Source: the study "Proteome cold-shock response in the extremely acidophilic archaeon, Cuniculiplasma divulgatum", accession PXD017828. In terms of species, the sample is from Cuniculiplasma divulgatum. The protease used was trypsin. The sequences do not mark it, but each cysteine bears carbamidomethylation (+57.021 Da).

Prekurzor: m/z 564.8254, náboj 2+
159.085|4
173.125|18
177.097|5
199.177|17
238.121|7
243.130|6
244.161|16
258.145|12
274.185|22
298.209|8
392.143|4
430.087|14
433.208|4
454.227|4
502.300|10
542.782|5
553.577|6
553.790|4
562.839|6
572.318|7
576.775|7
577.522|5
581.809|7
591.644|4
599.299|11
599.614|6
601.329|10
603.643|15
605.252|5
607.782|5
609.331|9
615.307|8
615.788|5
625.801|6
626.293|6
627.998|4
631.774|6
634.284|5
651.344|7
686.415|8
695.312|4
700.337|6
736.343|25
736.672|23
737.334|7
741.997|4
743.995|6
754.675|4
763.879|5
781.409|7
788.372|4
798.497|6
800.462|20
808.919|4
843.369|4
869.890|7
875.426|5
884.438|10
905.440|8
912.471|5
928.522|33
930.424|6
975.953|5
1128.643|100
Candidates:
1) SLGANAILDVR, 99%
Mods: none
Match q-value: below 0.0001
Source protein: UPF0145 protein CPM_1691 (CPM_1691, A0A1N5W9B6)
Position in protein: 76-86
Precursor neutral mass: 1127.636 Da
Ion assignments: a2 (173.13), b3 (258.15), y2 (274.19), y4 (502.30), b7-18 (609.33), y6 (686.42), y7 (800.46), y9 (928.52), prec (1128.64)